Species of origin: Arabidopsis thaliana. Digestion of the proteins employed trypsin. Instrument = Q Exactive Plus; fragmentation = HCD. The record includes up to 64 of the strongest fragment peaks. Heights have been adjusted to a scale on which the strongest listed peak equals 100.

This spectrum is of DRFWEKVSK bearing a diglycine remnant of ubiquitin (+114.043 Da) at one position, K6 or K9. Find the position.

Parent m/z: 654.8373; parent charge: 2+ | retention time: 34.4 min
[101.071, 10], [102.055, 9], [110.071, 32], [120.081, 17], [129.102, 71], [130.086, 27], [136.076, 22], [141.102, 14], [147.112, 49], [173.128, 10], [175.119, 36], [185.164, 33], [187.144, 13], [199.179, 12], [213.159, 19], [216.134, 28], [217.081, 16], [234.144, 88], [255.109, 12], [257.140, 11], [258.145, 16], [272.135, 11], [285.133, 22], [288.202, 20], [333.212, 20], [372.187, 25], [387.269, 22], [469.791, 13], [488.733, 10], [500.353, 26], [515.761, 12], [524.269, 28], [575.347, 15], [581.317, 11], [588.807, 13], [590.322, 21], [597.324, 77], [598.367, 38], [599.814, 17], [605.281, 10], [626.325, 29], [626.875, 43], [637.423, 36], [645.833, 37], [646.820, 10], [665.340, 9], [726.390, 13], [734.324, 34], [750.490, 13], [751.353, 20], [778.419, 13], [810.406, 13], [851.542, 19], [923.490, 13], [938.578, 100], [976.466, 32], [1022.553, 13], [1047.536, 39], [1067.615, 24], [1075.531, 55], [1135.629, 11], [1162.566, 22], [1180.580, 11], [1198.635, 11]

Evidence: y1 at 147.112, y2 at 234.144 and b7 at 1075.531. Fits K6. Does not fit K9. K6 carries the modification: DRFWEK(gg)VSK.

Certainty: secure, 99%
Peak labels: 147.11 = y1; 234.14 = y2; 333.21 = y3; 575.35 = y4; 597.32 = y8^2+; 272.14 = b2; 605.28 = b4; 734.32 = b5; 976.47 = b6; 488.73 = b6^2+; 1075.53 = b7; 1162.57 = b8; 129.10 = y1-H2O; 130.09 = y1-NH3; 216.13 = y2-H2O; 588.81 = y8-NH3^2+; 255.11 = b2-NH3; 1047.54 = a7; 645.83 = p-H2O^2+; 102.06 = immonium E; 120.08 = immonium F